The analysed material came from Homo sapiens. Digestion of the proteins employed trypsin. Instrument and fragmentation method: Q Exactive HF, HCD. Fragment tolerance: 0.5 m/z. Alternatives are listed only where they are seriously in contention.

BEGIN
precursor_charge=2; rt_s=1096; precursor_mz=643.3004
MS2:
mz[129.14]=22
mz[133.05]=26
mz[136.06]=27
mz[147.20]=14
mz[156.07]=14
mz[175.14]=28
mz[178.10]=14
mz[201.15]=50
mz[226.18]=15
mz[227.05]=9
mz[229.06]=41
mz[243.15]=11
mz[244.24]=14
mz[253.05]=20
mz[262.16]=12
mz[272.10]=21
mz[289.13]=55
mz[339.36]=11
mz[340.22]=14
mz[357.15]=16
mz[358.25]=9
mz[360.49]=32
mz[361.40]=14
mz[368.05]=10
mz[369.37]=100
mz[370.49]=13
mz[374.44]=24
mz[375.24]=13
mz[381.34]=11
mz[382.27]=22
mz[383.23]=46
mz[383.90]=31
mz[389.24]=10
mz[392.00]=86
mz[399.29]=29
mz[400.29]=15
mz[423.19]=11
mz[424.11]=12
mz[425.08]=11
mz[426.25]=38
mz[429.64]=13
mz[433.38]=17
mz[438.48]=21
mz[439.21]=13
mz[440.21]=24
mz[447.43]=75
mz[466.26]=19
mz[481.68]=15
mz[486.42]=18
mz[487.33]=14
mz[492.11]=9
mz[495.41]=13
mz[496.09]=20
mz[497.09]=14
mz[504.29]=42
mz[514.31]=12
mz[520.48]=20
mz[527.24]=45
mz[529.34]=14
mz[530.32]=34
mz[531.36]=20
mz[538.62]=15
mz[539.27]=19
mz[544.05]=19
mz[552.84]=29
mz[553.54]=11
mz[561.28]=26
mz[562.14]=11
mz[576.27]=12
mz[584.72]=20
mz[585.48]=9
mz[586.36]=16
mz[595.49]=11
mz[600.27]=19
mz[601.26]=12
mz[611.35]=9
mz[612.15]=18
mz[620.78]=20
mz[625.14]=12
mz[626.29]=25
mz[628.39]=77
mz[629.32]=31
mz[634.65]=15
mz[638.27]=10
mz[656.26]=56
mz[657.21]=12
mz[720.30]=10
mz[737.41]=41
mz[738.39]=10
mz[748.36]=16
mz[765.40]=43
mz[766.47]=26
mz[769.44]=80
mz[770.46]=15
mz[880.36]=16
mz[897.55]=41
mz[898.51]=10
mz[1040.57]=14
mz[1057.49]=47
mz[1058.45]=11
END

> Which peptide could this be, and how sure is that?
VEC[Carbamidomethyl]QLETHNR - 0.99

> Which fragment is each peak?
175.14 -> y1+, 201.15 -> a2+, 229.06 -> b2+, 272.10 -> y2-NH3+, 289.13 -> y2+, 389.24 -> b3+, 426.25 -> y3+, 527.24 -> y4+, 638.27 -> y5-H2O+, 656.26 -> y5+, 657.21 -> y5+ M+1, 769.44 -> y6+, 770.46 -> y6+ M+1, 897.55 -> y7+, 898.51 -> y7+ M+1, 1057.49 -> y8+, 1058.45 -> y8+ M+1

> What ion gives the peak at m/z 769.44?
The annotation at m/z 769.44 is y6+, which stands for the last 6 residues (LETHNR), charge 1+.